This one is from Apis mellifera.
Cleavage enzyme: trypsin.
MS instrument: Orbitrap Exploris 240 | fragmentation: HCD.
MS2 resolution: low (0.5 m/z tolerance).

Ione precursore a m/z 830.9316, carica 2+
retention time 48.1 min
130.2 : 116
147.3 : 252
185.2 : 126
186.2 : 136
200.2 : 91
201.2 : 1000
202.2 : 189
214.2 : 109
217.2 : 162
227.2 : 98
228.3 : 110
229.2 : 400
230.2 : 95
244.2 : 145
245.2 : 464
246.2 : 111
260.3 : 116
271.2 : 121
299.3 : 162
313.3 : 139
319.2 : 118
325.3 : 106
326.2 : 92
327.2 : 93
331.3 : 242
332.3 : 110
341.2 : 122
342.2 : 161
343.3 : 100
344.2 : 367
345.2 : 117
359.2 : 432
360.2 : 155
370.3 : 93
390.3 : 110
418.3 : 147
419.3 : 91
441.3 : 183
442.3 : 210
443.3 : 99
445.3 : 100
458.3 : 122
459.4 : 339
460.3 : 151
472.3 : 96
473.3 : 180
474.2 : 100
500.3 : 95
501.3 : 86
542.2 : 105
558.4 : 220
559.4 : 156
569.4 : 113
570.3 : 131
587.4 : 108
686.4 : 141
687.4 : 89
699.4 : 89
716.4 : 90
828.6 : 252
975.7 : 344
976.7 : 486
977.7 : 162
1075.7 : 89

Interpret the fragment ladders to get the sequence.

In neutral form, the 2+ precursor at m/z 830.9316 has a mass of 1659.849 Da.

We read the y series from the C-terminus, starting from water plus a proton (19.018):
y1 147.3: +128.3 = K/Q
y2 260.3: +113.0 = L/I
y3 331.3: +71.0 = A
y4 459.4: +128.1 = K/Q
y5 558.4: +99.0 = V
y(n) 828.6: +270.2 = a gap that could be N + R
y(n) 975.7: +147.1 = F
Last y ion to MH+: 685.2 = a stretch that the mass alone does not identify

b series, N-terminal end first, starting from the mass of a proton (1.007):
b2 229.2: +228.2 = a gap that could be D + L/I, or E + V, or M + P, or N + N
b3 344.2: +115.0 = D
b4 473.3: +129.1 = E
b5 587.4: +114.1 = N
b6 686.4: +99.0 = V

Combined: <228.2>DENVF<270.2>V(K/Q)AL(K/Q). These steps give only the mass of each gap. Leu and Ile weigh the same, so both are written L.

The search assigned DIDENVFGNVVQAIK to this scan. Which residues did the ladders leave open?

DI accounts for the 228.2 gap (calc. 228.111).
GNV accounts for the 270.2 gap (calc. 270.133).
The whole peptide comes to 1659.847 Da, against 1659.849 measured.

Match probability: 0.99
Peak labels: 147.3 y1, 201.2 a2, 229.2 b2, 260.3 y2, 313.3 y3-H2O, 331.3 y3, 344.2 b3, 442.3 y4-NH3, 445.3 a4, 459.4 y4, 473.3 b4, 558.4 y5, 569.4 b5-H2O, 570.3 b5-NH3, 587.4 b5, 686.4 b6, 828.6 y8, 975.7 y9